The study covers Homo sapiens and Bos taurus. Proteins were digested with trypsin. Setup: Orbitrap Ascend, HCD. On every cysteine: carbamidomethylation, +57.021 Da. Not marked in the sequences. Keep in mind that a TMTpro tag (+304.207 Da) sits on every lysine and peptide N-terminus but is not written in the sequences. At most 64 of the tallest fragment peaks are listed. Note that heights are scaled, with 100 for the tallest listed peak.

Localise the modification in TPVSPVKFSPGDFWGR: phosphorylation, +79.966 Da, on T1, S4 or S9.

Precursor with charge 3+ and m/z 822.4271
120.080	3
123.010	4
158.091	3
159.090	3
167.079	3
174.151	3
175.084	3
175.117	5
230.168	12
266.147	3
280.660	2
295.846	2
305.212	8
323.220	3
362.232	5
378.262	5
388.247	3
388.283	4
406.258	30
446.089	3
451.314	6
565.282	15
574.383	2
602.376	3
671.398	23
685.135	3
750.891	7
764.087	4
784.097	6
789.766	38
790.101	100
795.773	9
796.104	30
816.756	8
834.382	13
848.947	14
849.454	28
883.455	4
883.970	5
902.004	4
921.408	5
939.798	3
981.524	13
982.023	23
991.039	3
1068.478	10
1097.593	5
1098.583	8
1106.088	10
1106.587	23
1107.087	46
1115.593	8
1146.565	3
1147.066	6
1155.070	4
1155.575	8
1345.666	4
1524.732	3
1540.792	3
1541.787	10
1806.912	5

A fit to b1 at 406.258 and b3 at 602.376 is obtained with S4 and not with T1. There is a fit between y10^2+ at 750.891, y12^2+ at 848.947 and y9 at 1068.478 and S4, and none between y10^2+ at 750.891, y12^2+ at 848.947 and y9 at 1068.478 and S9. The modification is located at S4, i.e. TPVS(ph)PVKFSPGDFWGR.

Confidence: 99%
Identified fragments: 790.101 = precursor-H3PO4^3+ isotope; 789.766 = precursor-H3PO4^3+; 406.258 = b1; 849.454 = y12^2+ isotope; 982.023 = y15-H3PO4^2+ isotope; 671.398 = b4-H3PO4; 565.282 = y4; 848.947 = y12^2+; 981.524 = y15-H3PO4^2+; 834.382 = y7; 1068.478 = y9; 816.756 = precursor-NH3^3+; 305.212 = tag ion; 750.891 = y10^2+; 175.117 = y1; 921.408 = y8; 378.262 = a1; 902.004 = b12-H3PO4^2+; 883.455 = y13-H3PO4^2+; 159.090 = immonium W; 602.376 = b3; 158.091 = y1-NH3; 120.080 = immonium F; 574.383 = a3